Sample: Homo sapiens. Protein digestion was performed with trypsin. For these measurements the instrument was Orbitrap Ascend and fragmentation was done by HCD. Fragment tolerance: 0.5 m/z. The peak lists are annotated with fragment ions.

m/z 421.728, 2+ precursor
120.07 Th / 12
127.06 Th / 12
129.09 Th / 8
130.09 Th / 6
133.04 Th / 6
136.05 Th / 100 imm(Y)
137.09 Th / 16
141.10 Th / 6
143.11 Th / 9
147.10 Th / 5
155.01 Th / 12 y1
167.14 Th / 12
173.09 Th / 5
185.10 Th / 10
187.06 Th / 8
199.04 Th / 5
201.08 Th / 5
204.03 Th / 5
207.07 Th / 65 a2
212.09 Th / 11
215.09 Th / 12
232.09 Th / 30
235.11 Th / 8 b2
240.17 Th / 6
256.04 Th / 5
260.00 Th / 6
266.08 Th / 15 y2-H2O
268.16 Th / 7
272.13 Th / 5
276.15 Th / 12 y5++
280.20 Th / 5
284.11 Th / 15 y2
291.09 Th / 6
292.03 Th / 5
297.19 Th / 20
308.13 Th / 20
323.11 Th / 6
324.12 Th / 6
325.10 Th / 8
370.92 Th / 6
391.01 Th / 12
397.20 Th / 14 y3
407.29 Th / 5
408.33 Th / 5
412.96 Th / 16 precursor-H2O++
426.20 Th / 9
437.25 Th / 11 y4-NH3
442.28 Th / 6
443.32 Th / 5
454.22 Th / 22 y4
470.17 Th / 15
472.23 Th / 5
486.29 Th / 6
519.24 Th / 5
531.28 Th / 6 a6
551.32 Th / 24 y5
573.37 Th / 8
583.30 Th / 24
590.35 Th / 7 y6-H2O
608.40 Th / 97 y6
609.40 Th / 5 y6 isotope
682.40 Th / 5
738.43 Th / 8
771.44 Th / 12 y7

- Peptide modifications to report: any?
  Yes, specifically a heavy SILAC label on K8.

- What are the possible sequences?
  - AYGPGLEK[Label:13C(6)15N(2)]: confident, 99%

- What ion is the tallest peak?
  The identity of the m/z 136.05 peak is imm(Y): the immonium ion of tyrosine.

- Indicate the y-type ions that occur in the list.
  y1, y2, y3, y4, y5, y6 and y7.